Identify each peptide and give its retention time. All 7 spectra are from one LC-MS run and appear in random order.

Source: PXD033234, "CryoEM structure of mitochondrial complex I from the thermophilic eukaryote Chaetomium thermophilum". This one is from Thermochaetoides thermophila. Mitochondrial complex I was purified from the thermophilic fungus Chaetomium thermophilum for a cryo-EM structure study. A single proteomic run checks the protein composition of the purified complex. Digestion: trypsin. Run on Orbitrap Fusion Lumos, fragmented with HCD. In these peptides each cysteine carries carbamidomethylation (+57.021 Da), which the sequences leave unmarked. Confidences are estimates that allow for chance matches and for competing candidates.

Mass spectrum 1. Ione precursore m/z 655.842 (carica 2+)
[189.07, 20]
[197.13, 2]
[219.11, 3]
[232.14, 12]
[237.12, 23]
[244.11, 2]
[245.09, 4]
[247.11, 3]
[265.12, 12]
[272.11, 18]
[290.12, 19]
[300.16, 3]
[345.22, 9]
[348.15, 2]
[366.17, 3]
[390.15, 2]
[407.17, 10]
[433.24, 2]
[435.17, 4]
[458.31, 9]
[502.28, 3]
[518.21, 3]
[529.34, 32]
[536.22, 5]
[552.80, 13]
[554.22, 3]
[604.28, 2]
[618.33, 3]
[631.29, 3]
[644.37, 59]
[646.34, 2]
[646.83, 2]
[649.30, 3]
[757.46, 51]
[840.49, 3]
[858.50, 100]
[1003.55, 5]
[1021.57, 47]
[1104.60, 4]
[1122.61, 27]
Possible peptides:
1. GMTYTIDALLGR (0.99)
Peak annotations: b2 = 189.07; y2 = 232.14; int(TY-CO) = 237.12; int(TY-H2O) = 247.11; int(TY) = 265.12; b3-H2O = 272.11; b3 = 290.12; int(IDA) = 300.16; y3 = 345.22; int(TYT-H2O) = 348.15; int(TYT) = 366.17; b4-H2O = 435.17; y4 = 458.31; y9-H2O++ = 502.28; y5 = 529.34; b5-H2O = 536.22; y10-H2O++ = 552.80; b5 = 554.22; y11-H2O++ = 618.33; y6 = 644.37; p-H2O++ = 646.83; b6-H2O = 649.30; y7 = 757.46; y8-H2O = 840.49; y8 = 858.50; y9-H2O = 1003.55; y9 = 1021.57; y10-H2O = 1104.60; y10 = 1122.61
Retention time: 46.8 min

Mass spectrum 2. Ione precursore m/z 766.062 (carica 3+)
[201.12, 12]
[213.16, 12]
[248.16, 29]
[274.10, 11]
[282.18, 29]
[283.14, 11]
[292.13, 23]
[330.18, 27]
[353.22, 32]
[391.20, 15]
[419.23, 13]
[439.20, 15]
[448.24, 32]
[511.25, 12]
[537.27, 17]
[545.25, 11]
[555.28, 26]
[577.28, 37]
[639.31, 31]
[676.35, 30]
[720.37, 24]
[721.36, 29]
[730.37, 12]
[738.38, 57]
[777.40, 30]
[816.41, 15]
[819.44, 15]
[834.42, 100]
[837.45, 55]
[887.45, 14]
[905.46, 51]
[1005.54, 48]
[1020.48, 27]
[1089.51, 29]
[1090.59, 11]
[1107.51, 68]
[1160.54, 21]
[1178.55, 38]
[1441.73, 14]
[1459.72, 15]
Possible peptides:
1. VTFYQVVPALASDAGTVEAETK (0.99)
Peak annotations: b2 = 201.12; y2 = 248.16; int(ASD) = 274.10; int(PAL) = 282.18; int(YQ) = 292.13; b3-H2O = 330.18; int(PALA) = 353.22; int(YQV) = 391.20; int(FYQ) = 439.20; y4 = 448.24; b4 = 511.25; y11-H2O++ = 545.25; int(PALASD) = 555.28; y5 = 577.28; b5 = 639.31; y6 = 676.35; b6-H2O = 720.37; b6-NH3 = 721.36; y15++ = 730.37; b6 = 738.38; y7 = 777.40; y8-H2O = 816.41; b7-H2O = 819.44; y8 = 834.42; b7 = 837.45; y9-H2O = 887.45; y9 = 905.46; b9 = 1005.54; y10 = 1020.48; y11-H2O = 1089.51; y11 = 1107.51; y12-H2O = 1160.54; y12 = 1178.55; y15-H2O = 1441.73; y15 = 1459.72
Retention time: 48.6 min

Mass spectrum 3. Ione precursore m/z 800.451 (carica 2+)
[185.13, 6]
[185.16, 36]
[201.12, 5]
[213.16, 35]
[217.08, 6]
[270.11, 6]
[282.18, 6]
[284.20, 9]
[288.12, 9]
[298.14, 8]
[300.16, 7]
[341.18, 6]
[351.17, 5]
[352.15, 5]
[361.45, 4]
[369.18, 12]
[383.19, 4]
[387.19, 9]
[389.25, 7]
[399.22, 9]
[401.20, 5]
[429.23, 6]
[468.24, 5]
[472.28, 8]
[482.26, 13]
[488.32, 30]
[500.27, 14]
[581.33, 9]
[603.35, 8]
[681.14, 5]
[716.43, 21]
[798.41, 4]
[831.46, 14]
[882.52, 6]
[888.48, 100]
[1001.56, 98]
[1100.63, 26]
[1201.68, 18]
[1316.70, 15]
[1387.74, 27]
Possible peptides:
1. VLADTVLGDLDVLTR (0.99)
Peak annotations: int(LA) = 185.13; a2 = 185.16; int(TV) = 201.12; b2 = 213.16; int(DT) = 217.08; int(ADT-H2O) = 270.11; b3 = 284.20; int(ADT) = 288.12; int(LAD) = 300.16; int(ADTV) = 387.19; y3 = 389.25; b4 = 399.22; int(LADT) = 401.20; int(DTVL) = 429.23; a5 = 472.28; b5-H2O = 482.26; y4 = 488.32; b5 = 500.27; b6-H2O = 581.33; y5 = 603.35; y6 = 716.43; y7 = 831.46; y8 = 888.48; y9 = 1001.56; y10 = 1100.63; y11 = 1201.68; y12 = 1316.70; y13 = 1387.74
Retention time: 52.6 min

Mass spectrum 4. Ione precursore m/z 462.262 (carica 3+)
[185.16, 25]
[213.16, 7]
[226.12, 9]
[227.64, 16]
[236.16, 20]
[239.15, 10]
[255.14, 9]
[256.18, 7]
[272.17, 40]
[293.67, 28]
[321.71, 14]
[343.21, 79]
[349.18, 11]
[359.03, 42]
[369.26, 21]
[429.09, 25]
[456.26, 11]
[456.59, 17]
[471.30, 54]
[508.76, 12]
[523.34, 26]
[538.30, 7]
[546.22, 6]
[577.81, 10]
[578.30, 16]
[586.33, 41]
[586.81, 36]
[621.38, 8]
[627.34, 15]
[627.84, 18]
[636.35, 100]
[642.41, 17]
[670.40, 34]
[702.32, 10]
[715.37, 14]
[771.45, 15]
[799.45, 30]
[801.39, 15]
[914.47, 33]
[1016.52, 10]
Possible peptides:
1. IVRPGFEDKAPR (0.99)
Peak annotations: a2 = 185.16; b2 = 213.16; y4-NH3++ = 227.64; y4++ = 236.16; y2-NH3 = 255.14; int(VR) = 256.18; y2 = 272.17; y5++ = 293.67; y3 = 343.21; y6-H2O++ = 349.18; b3 = 369.26; p-H2O+++ = 456.26; p-H2O+++ isotope = 456.59; y4 = 471.30; y9++ = 508.76; b5 = 523.34; int(PGFED) = 546.22; y10-H2O++ = 577.81; y10-NH3++ = 578.30; y5 = 586.33; y10++ = 586.81; y11-H2O++ = 627.34; y11-NH3++ = 627.84; y11++ = 636.35; a6 = 642.41; b6 = 670.40; y6 = 715.37; a7 = 771.45; b7 = 799.45; b8 = 914.47; y9 = 1016.52
Retention time: 25.0 min

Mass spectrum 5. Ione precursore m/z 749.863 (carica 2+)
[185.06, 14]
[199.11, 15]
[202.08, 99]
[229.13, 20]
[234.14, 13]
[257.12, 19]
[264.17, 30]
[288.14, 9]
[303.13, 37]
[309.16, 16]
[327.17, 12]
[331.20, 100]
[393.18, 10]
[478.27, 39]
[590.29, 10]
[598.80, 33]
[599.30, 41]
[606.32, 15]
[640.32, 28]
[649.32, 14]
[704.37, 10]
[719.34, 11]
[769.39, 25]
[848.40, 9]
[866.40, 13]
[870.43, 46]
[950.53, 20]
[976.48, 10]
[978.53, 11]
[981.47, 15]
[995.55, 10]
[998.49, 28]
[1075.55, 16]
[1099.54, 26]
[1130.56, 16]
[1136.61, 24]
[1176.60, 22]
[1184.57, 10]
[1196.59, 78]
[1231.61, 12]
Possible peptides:
1. SNTPTQTYQFPSK (0.99)
Peak annotations: b2-NH3 = 185.06; int(TP) = 199.11; b2 = 202.08; y2 = 234.14; b3 = 303.13; int(PTQ-H2O) = 309.16; int(PTQ) = 327.17; y3 = 331.20; int(QTY) = 393.18; y4 = 478.27; y10++ = 598.80; y10++ isotope = 599.30; y5 = 606.32; y11-H2O++ = 640.32; y11++ = 649.32; int(PTQTYQ) = 719.34; y6 = 769.39; y7 = 870.43; y8-NH3 = 981.47; y8 = 998.49; y9 = 1099.54; y10 = 1196.59
Retention time: 29.9 min

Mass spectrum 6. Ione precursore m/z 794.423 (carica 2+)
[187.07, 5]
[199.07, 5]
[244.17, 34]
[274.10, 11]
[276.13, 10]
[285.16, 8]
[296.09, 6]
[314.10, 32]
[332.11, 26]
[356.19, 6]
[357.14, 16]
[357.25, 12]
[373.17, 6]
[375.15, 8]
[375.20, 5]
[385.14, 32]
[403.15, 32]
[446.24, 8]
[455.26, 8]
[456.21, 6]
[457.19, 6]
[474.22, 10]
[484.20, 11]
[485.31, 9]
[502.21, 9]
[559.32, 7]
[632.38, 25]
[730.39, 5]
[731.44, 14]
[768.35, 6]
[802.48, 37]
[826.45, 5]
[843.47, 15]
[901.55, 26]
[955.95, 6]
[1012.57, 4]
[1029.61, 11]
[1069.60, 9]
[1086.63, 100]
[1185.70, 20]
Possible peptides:
1. ESDAVGQVAVFQLPK (0.99)
Peak annotations: int(DA) = 187.07; b2-H2O = 199.07; y2 = 244.17; int(SDA) = 274.10; int(FQ) = 276.13; int(VGQ) = 285.16; b3-H2O = 314.10; b3 = 332.11; int(AVGQ) = 356.19; y3 = 357.25; int(SDAV) = 373.17; a4 = 375.15; int(VFQ) = 375.20; b4-H2O = 385.14; b4 = 403.15; int(AVFQ) = 446.24; a5 = 474.22; b5-H2O = 484.20; y4 = 485.31; b5 = 502.21; y5 = 632.38; y6 = 731.44; b8-H2O = 768.35; y7 = 802.48; y8 = 901.55; y9 = 1029.61; y10-NH3 = 1069.60; y10 = 1086.63; y11 = 1185.70
Retention time: 43.5 min

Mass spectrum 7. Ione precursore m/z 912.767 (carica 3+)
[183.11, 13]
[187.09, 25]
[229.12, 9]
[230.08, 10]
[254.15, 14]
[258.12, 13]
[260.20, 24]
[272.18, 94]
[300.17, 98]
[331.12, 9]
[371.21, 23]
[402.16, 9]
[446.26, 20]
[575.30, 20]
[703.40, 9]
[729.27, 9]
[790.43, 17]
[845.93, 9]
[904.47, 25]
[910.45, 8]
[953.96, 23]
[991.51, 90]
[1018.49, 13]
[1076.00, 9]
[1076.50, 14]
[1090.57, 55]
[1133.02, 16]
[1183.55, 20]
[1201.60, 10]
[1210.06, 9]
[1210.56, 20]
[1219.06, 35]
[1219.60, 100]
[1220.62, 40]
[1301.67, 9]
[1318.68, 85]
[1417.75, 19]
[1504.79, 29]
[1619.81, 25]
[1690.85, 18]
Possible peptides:
1. IWATNDESEADSVVEVSNSKEGELK (0.99)
Peak annotations: int(VE) = 229.12; int(ND) = 230.08; int(WA) = 258.12; y2 = 260.20; a2 = 272.18; b2 = 300.17; int(TND) = 331.12; b3 = 371.21; int(ATND) = 402.16; y4 = 446.26; y5 = 575.30; y6 = 703.40; y7 = 790.43; y16++ = 845.93; y8 = 904.47; y17++ = 910.45; y18++ = 953.96; y9 = 991.51; y19++ = 1018.49; y20++ = 1076.00; y20++ isotope = 1076.50; y10 = 1090.57; y21++ = 1133.02; y22++ = 1183.55; y11-H2O = 1201.60; y23-H2O++ = 1210.06; y23-NH3++ = 1210.56; y23++ = 1219.06; y12-NH3 = 1301.67; y12 = 1318.68; y13 = 1417.75; y14 = 1504.79; y15 = 1619.81; y16 = 1690.85
Retention time: 35.9 min